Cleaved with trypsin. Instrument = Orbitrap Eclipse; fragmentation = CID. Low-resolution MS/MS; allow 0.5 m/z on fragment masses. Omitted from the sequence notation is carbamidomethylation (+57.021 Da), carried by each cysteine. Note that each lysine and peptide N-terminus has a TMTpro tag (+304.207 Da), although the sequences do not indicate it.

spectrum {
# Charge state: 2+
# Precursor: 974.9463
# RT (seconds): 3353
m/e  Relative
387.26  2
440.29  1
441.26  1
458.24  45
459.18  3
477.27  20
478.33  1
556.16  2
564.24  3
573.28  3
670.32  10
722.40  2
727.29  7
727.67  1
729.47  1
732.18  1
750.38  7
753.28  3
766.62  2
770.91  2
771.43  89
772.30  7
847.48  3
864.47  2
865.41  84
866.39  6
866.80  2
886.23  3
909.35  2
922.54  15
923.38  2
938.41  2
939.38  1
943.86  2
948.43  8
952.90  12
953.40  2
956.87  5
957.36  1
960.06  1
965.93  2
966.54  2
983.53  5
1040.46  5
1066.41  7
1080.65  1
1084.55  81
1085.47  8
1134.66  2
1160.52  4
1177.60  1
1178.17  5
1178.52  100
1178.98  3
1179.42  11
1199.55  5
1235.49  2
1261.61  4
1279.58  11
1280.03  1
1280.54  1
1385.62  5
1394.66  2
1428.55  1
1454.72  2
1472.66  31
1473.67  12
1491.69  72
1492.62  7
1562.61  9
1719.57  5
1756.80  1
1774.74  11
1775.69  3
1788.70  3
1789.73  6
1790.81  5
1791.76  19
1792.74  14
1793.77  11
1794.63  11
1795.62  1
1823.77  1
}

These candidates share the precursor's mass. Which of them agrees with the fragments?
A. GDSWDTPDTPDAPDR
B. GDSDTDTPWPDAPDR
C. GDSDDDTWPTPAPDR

GDSWDTPDTPDAPDR, listed as A.

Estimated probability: 99%
Ions assigned: b8 = 1178.52, y7 = 771.43, b5 = 865.41, y10 = 1084.55, b11 = 1491.69, y4 = 458.24, y13 = 1472.66, b2 = 477.27, b14 = 1774.74, b9 = 1279.58, y6 = 670.32, b12 = 1562.61, b6-H2O = 948.43, y10 13C = 1085.47, y10-H2O = 1066.41, b11 13C = 1492.62, y7 13C = 772.30, b4 = 750.38, b5 13C = 866.39, y9 = 983.53, y11 = 1199.55, y12 = 1385.62, b8-H2O = 1160.52, b9-H2O = 1261.61, b5-H2O = 847.48, b3 = 564.24, b14 13C = 1775.69, y5 = 573.28, y7-H2O = 753.28, parent-H2O++ = 965.93, a6 = 938.41, y3 = 387.26, y13-H2O = 1454.72, y5-NH3 = 556.16, b14-H2O = 1756.80, b2 13C = 478.33